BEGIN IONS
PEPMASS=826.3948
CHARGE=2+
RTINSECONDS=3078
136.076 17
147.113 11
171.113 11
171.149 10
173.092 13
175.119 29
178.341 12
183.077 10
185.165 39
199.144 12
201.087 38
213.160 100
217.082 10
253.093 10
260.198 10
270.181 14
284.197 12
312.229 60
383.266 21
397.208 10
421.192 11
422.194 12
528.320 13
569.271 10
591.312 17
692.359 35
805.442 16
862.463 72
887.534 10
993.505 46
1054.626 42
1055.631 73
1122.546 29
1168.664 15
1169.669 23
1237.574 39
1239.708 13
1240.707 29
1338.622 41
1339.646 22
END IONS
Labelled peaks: 175.119 = y_1 +R, 591.312 = y_5, 692.359 = y_6 +T, 805.442 = y_7 +L, 862.463 = y_8 +G, 993.505 = y_9 +M, 1122.546 = y_10 +E, 1237.574 = y_11 +D, 1338.622 = y_12 +T, 201.087 = b_2 +EA, 183.077 = b_2-18, 397.208 = b_4-18, 173.092 = a_2
Candidates, best first:
1. EALTDEMGLTSLTDR | 99%
Elemental formula: C67H114N18O28S | Theoretical neutral mass: 1650.7771 Da | Share of listed intensity explained: 39% | Backbone bonds with an ion: 10 of 14 | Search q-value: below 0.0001 | Residues the ladder does not order: E1-A2, S11-D14
Another precursor seems to contribute: VLVVANPANTNALILK (2+, m/z 825.50): 147.113 = y_1, 213.160 = b_2, 260.198 = y_2, 312.229 = b_3, 1054.626 = y_10, 1168.664 = y_11, 1239.708 = y_12

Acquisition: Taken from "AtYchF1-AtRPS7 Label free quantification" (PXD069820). Sample from Arabidopsis thaliana. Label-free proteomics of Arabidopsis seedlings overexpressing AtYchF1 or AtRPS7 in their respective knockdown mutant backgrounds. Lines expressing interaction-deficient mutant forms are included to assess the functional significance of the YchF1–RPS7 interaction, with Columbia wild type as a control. Recorded for this sample: material: whole seedlings; time: 11 days old. Peptides were produced with trypsin as the protease. Instrument used: Orbitrap Fusion Lumos. Fragmentation used: HCD.